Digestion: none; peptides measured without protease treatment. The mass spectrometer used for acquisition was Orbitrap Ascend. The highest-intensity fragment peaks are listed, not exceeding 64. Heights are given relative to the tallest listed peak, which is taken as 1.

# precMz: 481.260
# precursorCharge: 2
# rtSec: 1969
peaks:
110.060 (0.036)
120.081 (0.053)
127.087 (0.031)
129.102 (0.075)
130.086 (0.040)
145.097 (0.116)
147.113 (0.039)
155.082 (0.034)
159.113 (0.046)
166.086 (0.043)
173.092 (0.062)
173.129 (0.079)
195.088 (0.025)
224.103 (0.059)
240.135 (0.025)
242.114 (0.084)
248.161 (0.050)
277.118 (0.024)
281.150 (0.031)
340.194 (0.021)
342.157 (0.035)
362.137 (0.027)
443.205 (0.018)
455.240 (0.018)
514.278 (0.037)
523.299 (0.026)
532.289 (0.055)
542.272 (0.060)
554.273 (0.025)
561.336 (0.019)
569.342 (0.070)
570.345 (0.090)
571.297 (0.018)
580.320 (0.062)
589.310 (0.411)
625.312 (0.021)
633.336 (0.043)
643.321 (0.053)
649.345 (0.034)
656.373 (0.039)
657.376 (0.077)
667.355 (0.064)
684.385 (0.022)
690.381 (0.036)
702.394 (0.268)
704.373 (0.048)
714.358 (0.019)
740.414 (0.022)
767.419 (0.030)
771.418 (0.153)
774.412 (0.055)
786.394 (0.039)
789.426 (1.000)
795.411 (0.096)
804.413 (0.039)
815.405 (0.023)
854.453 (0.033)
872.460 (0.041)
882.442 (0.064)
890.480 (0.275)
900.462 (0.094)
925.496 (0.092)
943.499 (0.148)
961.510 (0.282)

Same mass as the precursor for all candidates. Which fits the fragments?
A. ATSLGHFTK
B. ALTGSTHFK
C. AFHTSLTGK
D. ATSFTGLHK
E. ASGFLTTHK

Answer: A, ATSLGHFTK.

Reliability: 0.99
What each peak is: 147.113: y1; 248.161: y2; 532.289: y4; 589.310: y5; 702.394: y6; 789.426: y7; 890.480: y8; 173.092: b2; 714.358: b7; 815.405: b8; 129.102: y1-H2O; 130.086: y1-NH3; 514.278: y4-H2O; 571.297: y5-H2O; 684.385: y6-H2O; 771.418: y7-H2O; 872.460: y8-H2O; 155.082: b2-H2O; 242.114: b3-H2O; 145.097: a2; 961.510: precursor; 195.088: int. GH; 342.157: int. GHF; 443.205: int. GHFT; 455.240: int. LGHF; 120.081: immonium F